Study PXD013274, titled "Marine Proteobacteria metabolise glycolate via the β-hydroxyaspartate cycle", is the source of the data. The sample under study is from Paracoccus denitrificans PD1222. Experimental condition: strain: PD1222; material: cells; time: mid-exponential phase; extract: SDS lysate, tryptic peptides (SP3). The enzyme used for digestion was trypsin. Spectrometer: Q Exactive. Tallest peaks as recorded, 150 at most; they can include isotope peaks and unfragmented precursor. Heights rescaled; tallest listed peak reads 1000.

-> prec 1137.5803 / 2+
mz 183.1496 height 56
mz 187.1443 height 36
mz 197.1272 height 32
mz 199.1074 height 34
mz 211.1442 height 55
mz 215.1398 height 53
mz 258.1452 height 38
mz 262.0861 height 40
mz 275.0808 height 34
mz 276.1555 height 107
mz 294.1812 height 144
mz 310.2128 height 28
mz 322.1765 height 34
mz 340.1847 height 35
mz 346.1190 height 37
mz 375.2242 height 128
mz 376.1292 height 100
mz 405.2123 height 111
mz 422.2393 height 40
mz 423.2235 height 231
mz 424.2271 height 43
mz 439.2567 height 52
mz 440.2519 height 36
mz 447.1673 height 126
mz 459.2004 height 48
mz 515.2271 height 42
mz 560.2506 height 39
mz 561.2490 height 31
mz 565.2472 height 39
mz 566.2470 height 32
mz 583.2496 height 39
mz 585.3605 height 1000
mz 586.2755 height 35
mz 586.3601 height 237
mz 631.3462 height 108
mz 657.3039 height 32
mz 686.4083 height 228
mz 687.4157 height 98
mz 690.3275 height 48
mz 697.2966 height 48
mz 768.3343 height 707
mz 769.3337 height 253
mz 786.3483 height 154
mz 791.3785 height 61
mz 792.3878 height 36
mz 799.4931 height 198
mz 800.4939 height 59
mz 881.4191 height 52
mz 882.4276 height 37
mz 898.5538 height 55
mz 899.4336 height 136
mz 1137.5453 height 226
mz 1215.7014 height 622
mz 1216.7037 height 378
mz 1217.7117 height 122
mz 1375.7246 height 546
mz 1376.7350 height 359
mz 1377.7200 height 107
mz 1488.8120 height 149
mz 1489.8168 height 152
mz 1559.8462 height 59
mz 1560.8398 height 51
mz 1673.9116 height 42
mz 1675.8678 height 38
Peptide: EPITC(cam)NAIC(cam)PGYVLTPIVEK
Posterior probability: 0.99
Other possibilities: none found
Mods: carbamidomethylation on C5 and carbamidomethylation on C9
Calculated mass: 2273.1436 Da
Bonds covered: 12 of 19
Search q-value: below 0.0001
Source protein: 3-hydroxybutyrate dehydrogenase (Pden_0932, A1B0J9)
Protein's organism: Paracoccus denitrificans
Measured neutral mass: 2273.146 Da
Order taken from the database: E1-I3, T4-C5, P10-Y12, P16-I17, E19-K20
Peak assignments: y5 at 585.3605, b7-H2O at 768.3343, y11 at 1215.7014, y12 at 1375.7246, y11 M+1 at 1216.7037, y12 M+1 at 1376.7350, b7-H2O M+1 at 769.3337, y5 M+1 at 586.3601, b4-H2O at 423.2235, y6 at 686.4083, y7 at 799.4931, b7 at 786.3483, y13 M+1 at 1489.8168, y13 at 1488.8120, b8 at 899.4336, y3 at 375.2242, int TC(cam)NA at 447.1673, y11 M+2 at 1217.7117, int PGYVLT at 631.3462, y2 at 276.1555, int TC(cam)N at 376.1292, y6 M+1 at 687.4157, y7 M+1 at 800.4939, y14 at 1559.8462, int PI-CO at 183.1496, int PI at 211.1442, y8 at 898.5538, int IT at 215.1398, int PIVE at 439.2567, b8-H2O at 881.4191, y14 M+1 at 1560.8398, int C(cam)NAI at 459.2004, b6-H2O at 697.2966, b4-H2O M+1 at 424.2271, y15 at 1673.9116, int TC(cam) at 262.0861, b5-H2O at 583.2496, y2-H2O at 258.1452, b8-H2O M+1 at 882.4276, int C(cam)NA at 346.1190, int IT-CO at 187.1443, b3 at 340.1847, a2 at 199.1074, b3-H2O at 322.1765, int C(cam)N at 275.0808, int IT-H2O at 197.1272, int PITC(cam)NA at 657.3039, int PIV at 310.2128